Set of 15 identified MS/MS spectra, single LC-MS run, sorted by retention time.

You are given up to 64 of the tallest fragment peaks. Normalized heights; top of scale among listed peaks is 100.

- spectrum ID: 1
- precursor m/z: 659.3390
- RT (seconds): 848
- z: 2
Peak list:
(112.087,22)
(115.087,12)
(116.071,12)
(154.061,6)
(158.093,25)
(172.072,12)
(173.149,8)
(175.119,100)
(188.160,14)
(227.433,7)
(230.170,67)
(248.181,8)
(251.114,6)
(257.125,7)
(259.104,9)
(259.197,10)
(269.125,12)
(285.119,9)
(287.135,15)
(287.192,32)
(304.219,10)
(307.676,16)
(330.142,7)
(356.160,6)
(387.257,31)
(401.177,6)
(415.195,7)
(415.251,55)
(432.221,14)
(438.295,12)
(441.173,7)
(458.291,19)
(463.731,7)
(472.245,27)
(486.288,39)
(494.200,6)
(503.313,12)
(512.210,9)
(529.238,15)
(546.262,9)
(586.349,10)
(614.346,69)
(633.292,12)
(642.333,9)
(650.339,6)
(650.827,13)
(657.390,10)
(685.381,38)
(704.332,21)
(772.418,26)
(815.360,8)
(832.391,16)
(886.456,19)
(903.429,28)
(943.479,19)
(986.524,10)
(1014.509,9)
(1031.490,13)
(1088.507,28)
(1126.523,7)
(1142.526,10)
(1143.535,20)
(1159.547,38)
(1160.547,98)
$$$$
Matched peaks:
112.087,immonium R-NH3
158.093,y1-NH3
172.072,int. NG
175.119,y1
230.170,tag ion
259.104,int. SNG
259.197,a1
287.135,y2-NH3
287.192,b1
330.142,int. ASNG
387.257,a2
401.177,int. QASN
415.195,y4-NH3
415.251,b2
432.221,y4
458.291,a3
486.288,b3
529.238,y5-NH3
546.262,y5
586.349,a4
614.346,b4
633.292,y6
650.339,precursor-H2O²⁺
650.827,precursor-NH3²⁺
657.390,a5
685.381,b5
704.332,y7
772.418,b6
815.360,y8-NH3
832.391,y8
886.456,b7
903.429,y9
943.479,b8
986.524,a9
1014.509,b9
1031.490,y10
1126.523,b10-NH3
Ranking:
1. [+229.1629]-GQAQASNGAER [secure]
PTMs: a TMT 6/10/11-plex tag on the N-terminus; Formula: C49[13C]4H89N18[15N]O20; Error: -0.1 ppm; Matched intensity: 67%; Cleavages seen: 10 of 10; Measured neutral mass: 1316.663 Da

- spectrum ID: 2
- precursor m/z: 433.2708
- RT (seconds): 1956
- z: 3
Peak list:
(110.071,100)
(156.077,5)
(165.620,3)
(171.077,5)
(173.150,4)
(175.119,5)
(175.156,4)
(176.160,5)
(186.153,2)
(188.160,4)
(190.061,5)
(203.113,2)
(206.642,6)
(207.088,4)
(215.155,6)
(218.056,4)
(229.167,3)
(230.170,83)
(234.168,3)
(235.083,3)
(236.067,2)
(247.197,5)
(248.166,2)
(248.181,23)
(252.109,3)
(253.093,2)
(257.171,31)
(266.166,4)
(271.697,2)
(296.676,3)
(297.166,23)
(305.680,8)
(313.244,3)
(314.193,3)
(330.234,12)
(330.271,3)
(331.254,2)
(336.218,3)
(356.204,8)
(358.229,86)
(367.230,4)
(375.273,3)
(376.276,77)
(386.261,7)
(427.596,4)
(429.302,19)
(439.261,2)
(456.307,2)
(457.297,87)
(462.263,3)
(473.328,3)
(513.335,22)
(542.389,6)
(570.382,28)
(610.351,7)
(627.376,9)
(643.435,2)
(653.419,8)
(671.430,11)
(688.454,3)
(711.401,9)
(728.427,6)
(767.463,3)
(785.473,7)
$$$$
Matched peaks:
110.071,immonium H
230.170,tag ion
252.109,int. NH
257.171,y2²⁺
305.680,y3-NH3²⁺
314.193,y3²⁺
330.234,a1
356.204,y4-NH3²⁺
358.229,b1
376.276,y1
427.596,precursor-NH3³⁺
429.302,a2
457.297,b2
513.335,y2
542.389,a3
570.382,b3
610.351,y3-NH3
627.376,y3
643.435,a4
653.419,b4-H2O
671.430,b4
711.401,y4-NH3
728.427,y4
767.463,b5-H2O
785.473,b5
Ranking:
1. [+229.1629]-QVITNHK[+229.1629] [secure]
PTMs: a TMT 6/10/11-plex tag on the N-terminus and a TMT 6/10/11-plex tag on K7; Formula: C52[13C]8H102N14[15N]2O15; Error: -1.1 ppm; Matched intensity: 78%; Cleavages seen: 6 of 6; Measured neutral mass: 1296.791 Da

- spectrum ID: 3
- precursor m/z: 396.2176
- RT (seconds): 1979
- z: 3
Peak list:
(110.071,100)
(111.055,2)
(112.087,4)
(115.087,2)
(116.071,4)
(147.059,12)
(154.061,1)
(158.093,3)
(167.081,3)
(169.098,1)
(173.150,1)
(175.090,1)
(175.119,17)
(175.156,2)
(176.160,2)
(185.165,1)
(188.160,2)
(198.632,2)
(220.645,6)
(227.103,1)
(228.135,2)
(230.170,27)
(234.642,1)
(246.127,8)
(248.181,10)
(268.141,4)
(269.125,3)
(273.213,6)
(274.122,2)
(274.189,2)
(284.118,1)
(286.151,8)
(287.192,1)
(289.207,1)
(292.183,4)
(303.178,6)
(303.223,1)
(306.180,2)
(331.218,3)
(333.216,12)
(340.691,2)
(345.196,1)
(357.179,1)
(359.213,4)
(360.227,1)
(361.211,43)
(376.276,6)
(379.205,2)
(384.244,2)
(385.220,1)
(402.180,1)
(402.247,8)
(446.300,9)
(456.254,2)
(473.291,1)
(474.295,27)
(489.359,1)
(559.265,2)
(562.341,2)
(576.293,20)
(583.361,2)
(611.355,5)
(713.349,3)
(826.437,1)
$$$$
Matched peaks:
110.071,immonium H
112.087,immonium R-NH3
158.093,y1-NH3
175.119,y1
228.135,int. VQ
230.170,tag ion
246.127,int. C[+71.0371]V-CO
274.122,int. C[+71.0371]V
286.151,y2-NH3
303.178,y2
306.180,b3²⁺
333.216,a1
357.179,y5²⁺
361.211,b1
385.220,y3-NH3
402.180,int. C[+71.0371]VQ
402.247,y3
446.300,a2
474.295,b2
559.265,y4-NH3
576.293,y4
583.361,a3
611.355,b3
713.349,y5
826.437,y6
Ranking:
1. [+229.1629]-MLHC[+71.0371]VQR [probable]
Measured neutral mass: 1185.631 Da

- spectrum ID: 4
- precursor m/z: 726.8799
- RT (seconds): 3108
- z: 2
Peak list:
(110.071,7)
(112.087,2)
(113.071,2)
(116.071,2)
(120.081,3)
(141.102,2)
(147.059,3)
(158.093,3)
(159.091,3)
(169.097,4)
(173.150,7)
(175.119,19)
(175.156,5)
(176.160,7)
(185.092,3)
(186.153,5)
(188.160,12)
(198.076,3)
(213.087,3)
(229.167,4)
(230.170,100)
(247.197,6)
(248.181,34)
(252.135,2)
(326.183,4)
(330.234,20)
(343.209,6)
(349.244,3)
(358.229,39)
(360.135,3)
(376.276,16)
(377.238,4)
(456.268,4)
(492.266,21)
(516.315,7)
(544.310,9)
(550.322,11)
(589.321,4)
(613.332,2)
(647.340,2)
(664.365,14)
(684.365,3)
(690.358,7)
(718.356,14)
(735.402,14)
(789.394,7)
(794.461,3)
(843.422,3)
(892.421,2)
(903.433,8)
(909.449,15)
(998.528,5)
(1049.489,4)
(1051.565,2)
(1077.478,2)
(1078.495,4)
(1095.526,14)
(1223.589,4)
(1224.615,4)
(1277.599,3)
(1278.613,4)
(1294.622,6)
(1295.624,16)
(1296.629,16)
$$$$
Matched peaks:
159.091,immonium W
230.170,tag ion
330.234,a1
358.229,b1
360.135,int. C[+71.0371]AN
376.276,y1
516.315,a2
544.310,b2
550.322,y2
647.340,y3-NH3
664.365,y3
690.358,a3
718.356,b3
735.402,y4
789.394,b4
892.421,y5-NH3
903.433,b5
909.449,y5
1049.489,a6
1077.478,b6
1078.495,y6-NH3
1095.526,y6
Ranking:
1. [+229.1629]-QWC[+71.0371]ANC[+71.0371]K[+229.1629] [probable]
Measured neutral mass: 1451.745 Da

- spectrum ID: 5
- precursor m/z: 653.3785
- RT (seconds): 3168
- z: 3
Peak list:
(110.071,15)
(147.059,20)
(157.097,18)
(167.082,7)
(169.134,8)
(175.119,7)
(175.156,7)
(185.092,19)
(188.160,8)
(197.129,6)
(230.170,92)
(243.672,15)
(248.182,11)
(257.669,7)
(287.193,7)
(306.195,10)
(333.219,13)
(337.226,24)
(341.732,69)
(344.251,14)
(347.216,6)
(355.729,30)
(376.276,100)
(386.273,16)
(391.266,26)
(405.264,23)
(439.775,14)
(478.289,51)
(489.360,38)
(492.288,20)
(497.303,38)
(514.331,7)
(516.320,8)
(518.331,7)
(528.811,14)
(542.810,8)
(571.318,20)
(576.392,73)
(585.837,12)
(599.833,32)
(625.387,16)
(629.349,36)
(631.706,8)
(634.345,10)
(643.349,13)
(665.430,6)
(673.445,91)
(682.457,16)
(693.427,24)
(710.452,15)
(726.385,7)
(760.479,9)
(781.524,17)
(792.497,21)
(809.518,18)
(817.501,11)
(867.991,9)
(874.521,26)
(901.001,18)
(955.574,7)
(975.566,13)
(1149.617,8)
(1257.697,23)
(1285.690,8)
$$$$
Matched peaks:
157.097,int. SP-CO
167.082,int. SP-H2O
169.134,int. PV-CO
185.092,int. SP
197.129,int. PV
230.170,tag ion
257.669,b2²⁺
306.195,b3²⁺
337.226,y4²⁺
347.216,b4-NH3²⁺
355.729,b4²⁺
376.276,y1
386.273,b1
405.264,b5²⁺
489.360,y2
492.288,b6²⁺
497.303,b2-NH3
514.331,b2
542.810,b7²⁺
571.318,b8²⁺
576.392,y3
599.833,b9²⁺
634.345,b10-H2O²⁺
643.349,b10²⁺
673.445,y4
682.457,a4
693.427,b4-NH3
710.452,b4
726.385,b12-H2O²⁺
760.479,y5
781.524,a5
792.497,b5-NH3
809.518,b5
817.501,y6
874.521,y7
975.566,y8
1149.617,y9
1257.697,a10
1285.690,b10
Ranking:
1. [+229.1629]-RQPVVC[+71.0371]TGGSPSIK[+229.1629] [probable]
Measured neutral mass: 1957.114 Da

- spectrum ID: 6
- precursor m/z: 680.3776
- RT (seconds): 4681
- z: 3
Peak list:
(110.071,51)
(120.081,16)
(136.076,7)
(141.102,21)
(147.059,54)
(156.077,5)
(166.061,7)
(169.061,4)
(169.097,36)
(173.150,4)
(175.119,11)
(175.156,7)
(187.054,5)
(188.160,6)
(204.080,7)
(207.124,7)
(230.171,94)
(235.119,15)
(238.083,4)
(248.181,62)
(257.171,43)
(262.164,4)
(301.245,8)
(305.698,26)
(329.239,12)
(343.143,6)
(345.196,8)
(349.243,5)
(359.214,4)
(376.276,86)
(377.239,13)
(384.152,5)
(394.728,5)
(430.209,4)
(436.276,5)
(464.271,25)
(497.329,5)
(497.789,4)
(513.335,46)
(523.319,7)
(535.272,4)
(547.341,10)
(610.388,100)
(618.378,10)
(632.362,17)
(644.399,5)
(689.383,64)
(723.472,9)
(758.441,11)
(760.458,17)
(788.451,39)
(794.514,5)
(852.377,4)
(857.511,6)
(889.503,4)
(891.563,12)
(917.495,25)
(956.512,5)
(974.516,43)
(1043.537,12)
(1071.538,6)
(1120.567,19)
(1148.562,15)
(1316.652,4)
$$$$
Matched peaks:
110.071,immonium H
120.081,immonium F
141.102,int. PA-CO
169.097,int. PA
207.124,int. PH-CO
230.171,tag ion
235.119,int. PH
257.171,y2²⁺
305.698,y3²⁺
343.143,int. C[+71.0371]PA
349.243,a1
376.276,y1
377.239,b1
436.276,a2
464.271,b2
513.335,y2
610.388,y3
632.362,b4
689.383,b5
723.472,y4
760.458,a6
788.451,b6
794.514,y5
889.503,a7
891.563,y6
917.495,b7
956.512,b8-H2O
974.516,b8
1120.567,a9
1148.562,b9
1316.652,b11
Ranking:
1. [+229.1629]-FSPAGVEGC[+71.0371]PALPHK[+229.1629] [probable]
Measured neutral mass: 2038.111 Da

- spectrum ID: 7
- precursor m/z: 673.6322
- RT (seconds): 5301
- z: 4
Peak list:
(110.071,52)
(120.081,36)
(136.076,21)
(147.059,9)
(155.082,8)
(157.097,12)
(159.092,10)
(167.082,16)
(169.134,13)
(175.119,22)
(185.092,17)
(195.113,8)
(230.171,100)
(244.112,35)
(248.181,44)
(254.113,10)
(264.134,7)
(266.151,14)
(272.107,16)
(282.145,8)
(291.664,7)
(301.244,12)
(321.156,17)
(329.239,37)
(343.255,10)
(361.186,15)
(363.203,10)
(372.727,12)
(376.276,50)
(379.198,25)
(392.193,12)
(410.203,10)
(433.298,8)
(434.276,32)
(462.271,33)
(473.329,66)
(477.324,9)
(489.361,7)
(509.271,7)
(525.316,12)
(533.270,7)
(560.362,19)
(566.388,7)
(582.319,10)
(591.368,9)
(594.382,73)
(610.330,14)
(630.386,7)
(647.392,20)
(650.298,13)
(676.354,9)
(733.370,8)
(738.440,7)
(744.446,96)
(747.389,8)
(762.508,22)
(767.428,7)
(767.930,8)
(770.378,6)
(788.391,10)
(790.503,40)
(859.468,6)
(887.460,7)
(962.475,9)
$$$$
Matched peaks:
230.171,tag ion
264.134,int. PPS-H2O
266.151,int. PPA
282.145,int. PPS
301.244,a1
329.239,b1
363.203,int. PPAP
372.727,y5²⁺
376.276,y1
379.198,int. PPPS
410.203,int. PGPSA
462.271,int. PPAPV
473.329,y2
509.271,int. PGPSAV
533.270,int. PPPSPG
560.362,y3
566.388,a4
594.382,b4
647.392,y4
650.298,int. PC[+71.0371]PPPS
744.446,y5
762.508,a6
767.428,y14²⁺
767.930,y14²⁺ M+1
790.503,b6
Ranking:
1. [+229.1629]-VPPAPVPC[+71.0371]PPPSPGPSAVPSSPK[+229.1629] [probable]
Measured neutral mass: 2690.500 Da

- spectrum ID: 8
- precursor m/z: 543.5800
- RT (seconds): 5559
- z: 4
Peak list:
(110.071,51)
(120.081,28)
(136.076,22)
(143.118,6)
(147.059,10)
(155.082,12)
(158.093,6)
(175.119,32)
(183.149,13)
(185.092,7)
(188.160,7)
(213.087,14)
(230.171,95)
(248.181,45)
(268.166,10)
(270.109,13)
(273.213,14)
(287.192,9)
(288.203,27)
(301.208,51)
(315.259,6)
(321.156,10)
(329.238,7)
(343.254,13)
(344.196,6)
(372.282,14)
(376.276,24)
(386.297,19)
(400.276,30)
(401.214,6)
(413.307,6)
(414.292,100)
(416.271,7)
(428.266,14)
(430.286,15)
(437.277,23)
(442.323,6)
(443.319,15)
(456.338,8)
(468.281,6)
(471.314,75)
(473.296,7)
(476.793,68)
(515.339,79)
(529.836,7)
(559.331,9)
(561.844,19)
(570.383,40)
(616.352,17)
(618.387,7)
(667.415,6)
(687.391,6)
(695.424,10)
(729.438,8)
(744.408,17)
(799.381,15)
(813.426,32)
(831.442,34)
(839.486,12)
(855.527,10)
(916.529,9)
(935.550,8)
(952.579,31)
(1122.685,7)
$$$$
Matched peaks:
158.093,y1-NH3
175.119,y1
230.171,tag ion
268.166,int. AVP
270.109,int. PDG
287.192,b1
372.282,a2
400.276,b2
401.214,y3
428.266,y5²⁺
443.319,a3
468.281,y6-NH3²⁺
471.314,b3
476.793,y6²⁺
561.844,y8²⁺
570.383,b4
618.387,y9²⁺
695.424,y11²⁺
839.486,b7
855.527,y5
935.550,y6-NH3
952.579,y6
1122.685,y8
Ranking:
1. [+229.1629]-GLAVPDGPLGLPPK[+229.1629]PER [secure]
PTMs: a TMT 6/10/11-plex tag on the N-terminus and a TMT 6/10/11-plex tag on K14; Formula: C94[13C]8H169N23[15N]2O26; Error: +1.3 ppm; Matched intensity: 40%; Cleavages seen: 12 of 16; Measured neutral mass: 2170.291 Da

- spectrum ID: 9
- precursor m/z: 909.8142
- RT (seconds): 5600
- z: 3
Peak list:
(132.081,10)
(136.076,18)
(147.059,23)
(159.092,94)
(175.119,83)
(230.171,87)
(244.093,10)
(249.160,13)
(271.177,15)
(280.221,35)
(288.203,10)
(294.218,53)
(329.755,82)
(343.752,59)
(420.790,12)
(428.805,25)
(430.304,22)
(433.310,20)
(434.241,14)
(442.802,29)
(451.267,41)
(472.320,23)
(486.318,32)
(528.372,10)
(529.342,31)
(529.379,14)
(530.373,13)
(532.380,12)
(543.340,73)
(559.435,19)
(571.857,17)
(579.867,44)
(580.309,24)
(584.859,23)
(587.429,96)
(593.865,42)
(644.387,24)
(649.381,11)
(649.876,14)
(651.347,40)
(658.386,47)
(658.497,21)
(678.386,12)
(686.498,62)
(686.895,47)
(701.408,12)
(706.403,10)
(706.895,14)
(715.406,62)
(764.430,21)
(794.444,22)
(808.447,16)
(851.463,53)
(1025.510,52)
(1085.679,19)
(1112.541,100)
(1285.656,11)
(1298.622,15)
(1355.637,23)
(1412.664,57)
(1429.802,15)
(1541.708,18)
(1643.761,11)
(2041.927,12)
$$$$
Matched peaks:
136.076,immonium Y
159.092,immonium W
175.119,y1
230.171,tag ion
244.093,int. EGG
271.177,y2-NH3
288.203,y2
294.218,b1²⁺
343.752,b2²⁺
434.241,y3-NH3
442.802,b4²⁺
451.267,y3
486.318,b5²⁺
543.340,b6²⁺
559.435,a1
580.309,y4
584.859,b7-H2O²⁺
587.429,b1
593.865,b7²⁺
649.381,b8-H2O²⁺
649.876,b8-NH3²⁺
651.347,y5
658.386,b8²⁺
658.497,a2
678.386,b9-NH3²⁺
686.498,b2
686.895,b9²⁺
706.403,b10-H2O²⁺
706.895,b10-NH3²⁺
715.406,b10²⁺
764.430,y6
808.447,b11²⁺
851.463,y7
1025.510,y8
1085.679,b6
1112.541,y9
1298.622,y10
1355.637,y11
1412.664,y12
1429.802,b10
1541.708,y13
2041.927,y18
Ranking:
1. [+229.1629]-K[+229.1629]VPTSNTEGGWSC[+71.0371]SLAEYIR [probable]
Measured neutral mass: 2726.421 Da

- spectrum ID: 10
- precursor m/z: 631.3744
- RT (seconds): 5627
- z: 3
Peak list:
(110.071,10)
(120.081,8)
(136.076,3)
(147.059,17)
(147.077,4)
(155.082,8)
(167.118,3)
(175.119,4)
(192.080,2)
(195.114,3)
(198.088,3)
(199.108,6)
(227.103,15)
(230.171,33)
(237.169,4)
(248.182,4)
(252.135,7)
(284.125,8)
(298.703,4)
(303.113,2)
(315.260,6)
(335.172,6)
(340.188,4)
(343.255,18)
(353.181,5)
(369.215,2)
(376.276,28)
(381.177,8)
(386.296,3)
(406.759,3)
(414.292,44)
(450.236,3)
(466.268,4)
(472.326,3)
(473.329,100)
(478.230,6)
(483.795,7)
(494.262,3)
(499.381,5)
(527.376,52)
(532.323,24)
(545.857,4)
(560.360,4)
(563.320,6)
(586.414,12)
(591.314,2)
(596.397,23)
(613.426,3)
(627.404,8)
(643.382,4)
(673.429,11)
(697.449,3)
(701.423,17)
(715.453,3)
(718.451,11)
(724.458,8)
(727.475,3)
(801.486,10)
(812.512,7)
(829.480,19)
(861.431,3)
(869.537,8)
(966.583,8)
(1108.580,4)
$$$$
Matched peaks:
155.082,int. PG
167.118,int. PP-CO
195.114,int. PP
199.108,int. PE-CO
227.103,int. PE
230.171,tag ion
237.169,y2²⁺
252.135,int. PPG
284.125,int. GPE
303.113,int. C[+71.0371]Q
315.260,a1
340.188,int. PEL
343.255,b1
376.276,y1
381.177,int. PGPE
386.296,a2
406.759,y5²⁺
414.292,b2
473.329,y2
478.230,int. PPGPE
483.795,y7²⁺
494.262,int. PGPEL
499.381,a3
527.376,b3
532.323,y8²⁺
586.414,y3
591.314,int. PPGPEL
673.429,a4
697.449,y4-H2O
701.423,b4
715.453,y4
801.486,a5
812.512,y5
829.480,b5
869.537,y6
966.583,y7
Ranking:
1. [+229.1629]-LALC[+71.0371]QPPGPELPK[+229.1629] [probable]
Measured neutral mass: 1891.101 Da

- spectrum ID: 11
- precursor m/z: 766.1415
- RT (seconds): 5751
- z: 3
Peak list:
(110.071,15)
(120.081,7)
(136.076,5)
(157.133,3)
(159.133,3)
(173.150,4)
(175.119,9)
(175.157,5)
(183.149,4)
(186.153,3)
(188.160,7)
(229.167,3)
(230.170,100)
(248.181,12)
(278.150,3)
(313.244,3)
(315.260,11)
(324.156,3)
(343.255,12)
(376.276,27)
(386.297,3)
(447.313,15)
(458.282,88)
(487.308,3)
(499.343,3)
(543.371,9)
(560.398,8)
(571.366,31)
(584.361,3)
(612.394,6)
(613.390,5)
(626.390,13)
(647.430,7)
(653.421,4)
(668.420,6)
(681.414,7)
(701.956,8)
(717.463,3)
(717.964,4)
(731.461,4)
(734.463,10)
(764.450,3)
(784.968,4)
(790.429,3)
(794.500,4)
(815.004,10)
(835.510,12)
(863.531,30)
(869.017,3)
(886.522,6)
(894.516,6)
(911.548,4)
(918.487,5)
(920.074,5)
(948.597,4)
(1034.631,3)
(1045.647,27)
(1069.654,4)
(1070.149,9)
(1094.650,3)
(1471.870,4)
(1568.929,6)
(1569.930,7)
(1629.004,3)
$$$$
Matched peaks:
230.170,tag ion
315.260,a1
324.156,int. PPE
343.255,b1
376.276,y1
447.313,y2
458.282,b2
487.308,int. EK[+229.1629]
543.371,a3
560.398,y3
571.366,b3
584.361,int. PEK[+229.1629]
626.390,b7²⁺
647.430,y4
668.420,b4
681.414,int. PPEK[+229.1629]
701.956,y9²⁺
731.461,b9²⁺
734.463,y5
794.500,int. PEK[+229.1629]PL
815.004,y11²⁺
835.510,y6
863.531,y12²⁺
869.017,b12²⁺
894.516,b6
920.074,y13²⁺
948.597,y7
1045.647,y8
1629.004,y11
Ranking:
1. [+229.1629]-LDLPPEK[+229.1629]PLTSSLAK[+229.1629] [secure]
PTMs: a TMT 6/10/11-plex tag on the N-terminus, a TMT 6/10/11-plex tag on K7 and a TMT 6/10/11-plex tag on K15; Formula: C97[13C]12H185N20[15N]3O29; Error: +0.2 ppm; Matched intensity: 73%; Cleavages seen: 13 of 14; Measured neutral mass: 2295.403 Da

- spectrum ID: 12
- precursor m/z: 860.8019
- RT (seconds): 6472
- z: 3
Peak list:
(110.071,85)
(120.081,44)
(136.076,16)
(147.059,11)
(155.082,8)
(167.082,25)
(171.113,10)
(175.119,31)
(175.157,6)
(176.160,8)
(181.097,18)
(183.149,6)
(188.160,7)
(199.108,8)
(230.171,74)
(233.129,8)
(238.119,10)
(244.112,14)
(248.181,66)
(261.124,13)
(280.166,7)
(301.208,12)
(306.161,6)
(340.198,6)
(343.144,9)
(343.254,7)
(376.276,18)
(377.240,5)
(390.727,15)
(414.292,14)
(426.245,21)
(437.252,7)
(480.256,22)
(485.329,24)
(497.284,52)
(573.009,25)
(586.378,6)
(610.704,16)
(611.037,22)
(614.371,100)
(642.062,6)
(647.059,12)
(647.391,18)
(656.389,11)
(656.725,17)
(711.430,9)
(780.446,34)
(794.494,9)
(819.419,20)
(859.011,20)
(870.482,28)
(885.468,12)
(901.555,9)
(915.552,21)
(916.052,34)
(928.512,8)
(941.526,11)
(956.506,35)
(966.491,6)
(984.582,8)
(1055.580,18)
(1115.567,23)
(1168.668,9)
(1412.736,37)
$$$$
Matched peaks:
136.076,immonium Y
175.119,y1
230.171,tag ion
301.208,b1
343.144,int. PC[+71.0371]A
414.292,b2
480.256,y4-NH3
485.329,b3
497.284,y4
586.378,a4
614.371,b4
711.430,b5
870.482,y7
885.468,b6
928.512,a7
941.526,y8
956.506,b7
1055.580,b8
1115.567,y9
1168.668,b9
1412.736,y12
Ranking:
1. [+229.1629]-ALAEPC[+71.0371]AVLPTVC[+71.0371]APYIPPQR [probable]
Measured neutral mass: 2579.384 Da

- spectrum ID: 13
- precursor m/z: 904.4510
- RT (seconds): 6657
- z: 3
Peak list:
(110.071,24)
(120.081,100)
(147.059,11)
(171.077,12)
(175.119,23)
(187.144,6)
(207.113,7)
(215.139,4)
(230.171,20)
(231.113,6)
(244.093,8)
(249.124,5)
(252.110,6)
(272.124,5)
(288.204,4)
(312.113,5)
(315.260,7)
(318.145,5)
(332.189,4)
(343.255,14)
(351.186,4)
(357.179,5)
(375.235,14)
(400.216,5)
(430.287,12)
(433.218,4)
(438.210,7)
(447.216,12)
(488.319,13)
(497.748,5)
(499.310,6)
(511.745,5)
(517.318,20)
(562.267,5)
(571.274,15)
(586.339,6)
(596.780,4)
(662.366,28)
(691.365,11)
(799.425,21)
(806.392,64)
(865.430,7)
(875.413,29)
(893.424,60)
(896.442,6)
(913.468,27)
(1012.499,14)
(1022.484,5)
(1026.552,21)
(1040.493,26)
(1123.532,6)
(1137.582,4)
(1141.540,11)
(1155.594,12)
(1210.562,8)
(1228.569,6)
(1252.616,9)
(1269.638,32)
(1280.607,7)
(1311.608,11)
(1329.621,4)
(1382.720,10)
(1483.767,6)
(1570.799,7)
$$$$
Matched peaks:
110.071,immonium H
120.081,immonium F
175.119,y1
187.144,int. TI-CO
215.139,int. TI
230.171,tag ion
231.113,int. FT-H2O
244.093,int. NE
249.124,int. FT
252.110,int. NH
288.204,y2
312.113,int. HC[+71.0371]
315.260,a1
343.255,b1
357.179,int. INE
375.235,y3
400.216,y6²⁺
430.287,b2
488.319,y4
499.310,b3-H2O
517.318,b3
662.366,y5
691.365,b4
799.425,y6
806.392,b5
865.430,a6
875.413,b6-H2O
893.424,b6
896.442,y7-NH3
913.468,y7
1012.499,a7
1022.484,b7-H2O
1026.552,y8
1040.493,b7
1123.532,b8-H2O
1137.582,y9-H2O
1141.540,b8
1155.594,y9
1210.562,b9-H2O
1228.569,b9
1252.616,y10-NH3
1269.638,y10
1311.608,b10-H2O
1329.621,b10
1382.720,y11
1483.767,y12
1570.799,y13
Ranking:
1. [+229.1629]-LSSC[+71.0371]DSFTSTINELNHC[+71.0371]LSLR [probable]
Measured neutral mass: 2710.331 Da

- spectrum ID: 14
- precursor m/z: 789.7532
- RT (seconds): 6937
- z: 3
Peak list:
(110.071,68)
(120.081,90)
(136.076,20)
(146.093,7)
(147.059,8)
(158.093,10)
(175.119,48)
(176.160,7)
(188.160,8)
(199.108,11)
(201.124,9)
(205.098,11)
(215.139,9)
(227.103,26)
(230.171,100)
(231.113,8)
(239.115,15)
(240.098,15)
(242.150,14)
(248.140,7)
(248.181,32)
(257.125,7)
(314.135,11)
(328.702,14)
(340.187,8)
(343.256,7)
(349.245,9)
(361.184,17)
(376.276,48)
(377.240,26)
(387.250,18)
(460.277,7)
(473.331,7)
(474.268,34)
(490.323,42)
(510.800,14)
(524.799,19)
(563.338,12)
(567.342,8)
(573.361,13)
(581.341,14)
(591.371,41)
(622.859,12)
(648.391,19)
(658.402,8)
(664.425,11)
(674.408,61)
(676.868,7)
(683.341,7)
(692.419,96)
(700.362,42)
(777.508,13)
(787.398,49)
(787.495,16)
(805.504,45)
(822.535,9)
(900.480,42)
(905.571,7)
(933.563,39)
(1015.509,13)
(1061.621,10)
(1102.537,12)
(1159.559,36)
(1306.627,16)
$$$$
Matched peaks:
120.081,immonium F
158.093,y1-NH3
175.119,y1
199.108,int. PE-CO
201.124,int. IS
205.098,int. FG
215.139,int. LT
227.103,int. PE
230.171,tag ion
242.150,int. LQ
257.125,int. QQ
314.135,int. SPE
340.187,int. PEI
349.245,a1
361.184,y3
377.240,b1
474.268,y4
490.323,b2
573.361,b3-H2O
591.371,b3
664.425,a4
674.408,b4-H2O
683.341,y6-NH3
692.419,b4
700.362,y6
777.508,a5
787.398,y7
787.495,b5-H2O
805.504,b5
900.480,y8
905.571,a6
933.563,b6
1015.509,y9
1061.621,b7
1102.537,y10
1159.559,y11
1306.627,y12
Ranking:
1. [+229.1629]-FLTTLQQFGSDISPEIGER [secure]
PTMs: a TMT 6/10/11-plex tag on the N-terminus; Formula: C103[13C]4H168N25[15N]O34; Error: +2.4 ppm; Matched intensity: 72%; Cleavages seen: 16 of 18; Measured neutral mass: 2366.238 Da

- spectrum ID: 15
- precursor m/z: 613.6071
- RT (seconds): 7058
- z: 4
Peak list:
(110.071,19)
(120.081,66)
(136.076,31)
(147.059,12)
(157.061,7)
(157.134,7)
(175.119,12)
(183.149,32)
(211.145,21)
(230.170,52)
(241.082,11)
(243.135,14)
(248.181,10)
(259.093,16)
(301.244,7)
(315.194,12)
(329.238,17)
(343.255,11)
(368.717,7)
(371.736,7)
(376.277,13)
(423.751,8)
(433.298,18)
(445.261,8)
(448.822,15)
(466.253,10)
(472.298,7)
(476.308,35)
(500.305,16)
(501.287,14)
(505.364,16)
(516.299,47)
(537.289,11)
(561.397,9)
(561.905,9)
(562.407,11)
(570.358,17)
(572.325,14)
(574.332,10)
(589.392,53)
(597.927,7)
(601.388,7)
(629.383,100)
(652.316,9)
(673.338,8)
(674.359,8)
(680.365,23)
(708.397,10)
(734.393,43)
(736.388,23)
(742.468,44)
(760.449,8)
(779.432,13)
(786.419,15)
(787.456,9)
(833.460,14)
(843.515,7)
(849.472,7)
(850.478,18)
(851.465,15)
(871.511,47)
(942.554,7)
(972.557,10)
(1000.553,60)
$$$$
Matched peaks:
110.071,immonium H
120.081,immonium F
230.170,tag ion
376.277,y1
433.298,y2
472.298,b2
570.358,y3
734.393,b4
760.449,y12²⁺
833.460,b5
Ranking:
1. [+229.1629]-ELFDVVANPLVNDLIHGK[+229.1629] [probable]
PTMs: a TMT 6/10/11-plex tag on the N-terminus and a TMT 6/10/11-plex tag on K18; Formula: C107[13C]8H185N25[15N]2O31; Error: +2.2 ppm; Matched intensity: 21%; Cleavages seen: 7 of 17; Measured neutral mass: 2450.399 Da

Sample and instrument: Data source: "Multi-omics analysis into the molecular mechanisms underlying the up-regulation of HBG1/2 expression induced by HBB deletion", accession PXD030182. The analysed material came from Homo sapiens. Sample conditions: strain: HUDEP2; material: cells; mixed conditions: wild type and HBB knockout. The digestion used trypsin. Fragment spectra were generated by HCD and measured on LTQ Orbitrap.